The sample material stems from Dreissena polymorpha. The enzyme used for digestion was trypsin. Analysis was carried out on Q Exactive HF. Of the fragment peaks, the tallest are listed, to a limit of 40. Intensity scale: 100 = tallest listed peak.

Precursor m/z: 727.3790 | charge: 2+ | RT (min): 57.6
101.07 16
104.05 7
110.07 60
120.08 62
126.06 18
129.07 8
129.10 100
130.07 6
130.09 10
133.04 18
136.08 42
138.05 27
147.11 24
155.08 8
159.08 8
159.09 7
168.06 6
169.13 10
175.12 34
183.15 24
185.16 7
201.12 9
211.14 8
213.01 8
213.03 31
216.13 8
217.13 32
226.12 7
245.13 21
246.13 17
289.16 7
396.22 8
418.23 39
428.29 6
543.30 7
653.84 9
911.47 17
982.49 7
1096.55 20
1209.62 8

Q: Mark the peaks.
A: 147.11 -> y1 +K | 418.23 -> y4 +PSS | 911.47 -> y8 | 982.49 -> y9 +A | 1096.55 -> y10 +N | 1209.62 -> y11 +L | 653.84 -> y12²⁺ +P | 245.13 -> b2 +FP | 543.30 -> b5 +LNA | 129.10 -> y1-H2O | 130.09 -> y1-NH3 | 216.13 -> y2-H2O | 217.13 -> a2 | 396.22 -> int. PLNA | 104.05 -> immonium M | 120.08 -> immonium F

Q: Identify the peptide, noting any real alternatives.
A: FPLNAMFSKPSSK [99%]

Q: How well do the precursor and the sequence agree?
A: Computed m/z 727.3790, giving -0.1 ppm error.